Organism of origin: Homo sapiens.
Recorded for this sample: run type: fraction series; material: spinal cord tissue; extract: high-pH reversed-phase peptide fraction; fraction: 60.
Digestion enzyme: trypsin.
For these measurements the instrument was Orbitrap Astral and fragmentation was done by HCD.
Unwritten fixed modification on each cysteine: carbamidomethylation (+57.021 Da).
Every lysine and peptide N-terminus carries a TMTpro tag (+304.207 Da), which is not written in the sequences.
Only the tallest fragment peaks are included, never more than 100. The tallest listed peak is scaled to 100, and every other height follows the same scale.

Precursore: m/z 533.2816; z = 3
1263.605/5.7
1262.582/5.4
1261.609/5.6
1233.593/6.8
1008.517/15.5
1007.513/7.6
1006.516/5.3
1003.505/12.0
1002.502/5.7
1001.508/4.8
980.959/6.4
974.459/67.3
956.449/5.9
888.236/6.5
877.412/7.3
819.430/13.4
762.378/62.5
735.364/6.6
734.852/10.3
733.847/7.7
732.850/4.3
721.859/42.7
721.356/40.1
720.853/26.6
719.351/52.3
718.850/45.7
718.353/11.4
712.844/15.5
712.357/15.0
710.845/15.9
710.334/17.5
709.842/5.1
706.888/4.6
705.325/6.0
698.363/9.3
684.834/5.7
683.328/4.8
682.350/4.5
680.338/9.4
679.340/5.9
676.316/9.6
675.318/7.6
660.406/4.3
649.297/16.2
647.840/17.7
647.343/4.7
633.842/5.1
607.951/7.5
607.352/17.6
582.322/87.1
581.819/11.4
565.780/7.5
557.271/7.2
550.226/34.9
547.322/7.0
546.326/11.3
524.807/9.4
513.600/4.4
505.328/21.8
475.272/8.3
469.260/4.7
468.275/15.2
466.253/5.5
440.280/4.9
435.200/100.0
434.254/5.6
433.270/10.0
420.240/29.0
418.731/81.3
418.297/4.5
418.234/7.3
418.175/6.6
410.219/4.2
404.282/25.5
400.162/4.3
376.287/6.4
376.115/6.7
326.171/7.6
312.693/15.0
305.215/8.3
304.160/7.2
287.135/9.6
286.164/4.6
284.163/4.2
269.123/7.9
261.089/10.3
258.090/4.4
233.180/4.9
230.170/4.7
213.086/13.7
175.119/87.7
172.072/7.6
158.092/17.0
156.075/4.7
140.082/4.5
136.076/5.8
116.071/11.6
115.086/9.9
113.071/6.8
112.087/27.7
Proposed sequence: YRPDLVDMER [secure]
Calculated monoisotopic mass: 1596.8255 Da | Backbone bonds with an ion: 9 of 9 | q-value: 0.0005 | Protein match: Microtubule-actin cross-linking factor 1, isoforms 1/2/3/4/5 (MACF1, Q9UPN3) | Neutral mass: 1596.823 Da | Residues whose order the peaks leave open: none
Peak assignments: 435.200 y3; 175.119 y1; 582.322 b7(2+); 418.731 b4(2+); 974.459 y8; 762.378 y6; 550.226 y4; 112.087 R-NH3 immonium; 647.840 b8(2+); 607.352 b2-NH3; 158.092 y1-NH3; 649.297 y5; 468.275 b1; 712.357 b9(2+); 312.693 b2(2+); 213.086 internal PD; 819.430 b4-NH3; 261.089 internal ME; 287.135 y2-NH3; 524.807 b6(2+); 305.215 whole tag; 475.272 b5(2+); 326.171 internal PDL; 565.780 y9(2+); 877.412 y7; 557.271 y9-NH3(2+); 304.160 y2; 376.115 internal DME; 418.175 y3-NH3; 956.449 y8-H2O; 136.076 Y immonium; 440.280 a1; 410.219 b4-NH3(2+)